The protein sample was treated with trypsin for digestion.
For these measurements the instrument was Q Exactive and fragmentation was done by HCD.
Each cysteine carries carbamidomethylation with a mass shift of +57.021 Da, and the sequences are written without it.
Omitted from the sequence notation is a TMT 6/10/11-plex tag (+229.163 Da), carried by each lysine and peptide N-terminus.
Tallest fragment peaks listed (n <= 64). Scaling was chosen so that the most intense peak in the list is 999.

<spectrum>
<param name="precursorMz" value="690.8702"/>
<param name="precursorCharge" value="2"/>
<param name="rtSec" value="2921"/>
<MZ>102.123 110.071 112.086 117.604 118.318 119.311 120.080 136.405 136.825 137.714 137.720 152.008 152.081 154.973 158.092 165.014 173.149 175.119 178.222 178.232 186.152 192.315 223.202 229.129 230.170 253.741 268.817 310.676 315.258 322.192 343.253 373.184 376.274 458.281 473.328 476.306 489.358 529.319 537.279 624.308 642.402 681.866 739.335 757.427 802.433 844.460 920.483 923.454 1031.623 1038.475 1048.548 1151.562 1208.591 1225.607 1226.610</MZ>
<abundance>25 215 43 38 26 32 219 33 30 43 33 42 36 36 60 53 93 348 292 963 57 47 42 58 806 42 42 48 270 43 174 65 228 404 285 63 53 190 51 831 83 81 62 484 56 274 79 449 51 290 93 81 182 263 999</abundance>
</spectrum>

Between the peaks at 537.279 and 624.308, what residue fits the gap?
They sit 87.029 apart, and that matches serine (S) (residue mass 87.032).

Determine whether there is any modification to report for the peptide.
No modification to report.

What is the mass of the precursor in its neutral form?
1379.726 Da, where the mass equals 2 times (m/z − 1.00728).

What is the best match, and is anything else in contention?
  LDALDSFGSAR [near certain, 99%]

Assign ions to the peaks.
624.31: y6
230.17: whole tag
757.43: b5
923.45: y9
458.28: b2
175.12: y1
1038.48: y10
844.46: b6
315.26: a1
120.08: immonium F
529.32: b3
343.25: b1
1048.55: b8
642.40: b4
681.87: precursor-H2O++
373.18: y4-NH3
739.34: y7
158.09: y1-NH3
229.13: y2-NH3
537.28: y5
112.09: immonium R-NH3

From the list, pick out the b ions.
b1, b2, b3, b4, b5, b6 and b8.

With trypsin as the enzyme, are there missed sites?
None present.